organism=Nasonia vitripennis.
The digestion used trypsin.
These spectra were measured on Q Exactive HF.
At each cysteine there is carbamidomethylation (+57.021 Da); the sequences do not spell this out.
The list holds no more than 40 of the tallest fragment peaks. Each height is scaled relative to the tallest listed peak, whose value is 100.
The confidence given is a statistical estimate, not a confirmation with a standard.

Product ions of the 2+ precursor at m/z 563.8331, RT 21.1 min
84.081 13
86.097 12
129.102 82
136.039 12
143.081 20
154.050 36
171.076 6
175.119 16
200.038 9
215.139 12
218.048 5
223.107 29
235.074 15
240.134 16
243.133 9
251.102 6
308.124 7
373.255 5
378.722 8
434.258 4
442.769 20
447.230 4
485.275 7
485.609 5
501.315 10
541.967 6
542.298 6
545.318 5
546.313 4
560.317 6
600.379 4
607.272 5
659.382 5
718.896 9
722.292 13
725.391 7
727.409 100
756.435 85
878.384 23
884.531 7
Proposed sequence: IEKPVLSGQR
Confidence in the match: 99%
Calculated monoisotopic mass: 1125.6506 Da
Precursor mass error: +0.9 ppm
Explained intensity: 32%
Bond coverage: 6 of 9
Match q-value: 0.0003
Taxon: Nasonia vitripennis
Precursor neutral mass: 1125.652 Da
Peak labels: [(84.08, "imm K-NH3"), (86.10, "imm L/I"), (175.12, "y1"), (215.14, "a2"), (243.13, "b2"), (378.72, "y7^2+"), (434.26, "y8-NH3^2+"), (442.77, "y8^2+"), (447.23, "y4"), (542.30, "y5-H2O"), (560.32, "y5"), (659.38, "y6"), (756.44, "y7"), (884.53, "y8")]
Further peaks fit a co-eluting peptide: SYGVDESESR [z=2] - b2 251.10, b3 308.12, y5 607.27, y6 722.29, y8 878.38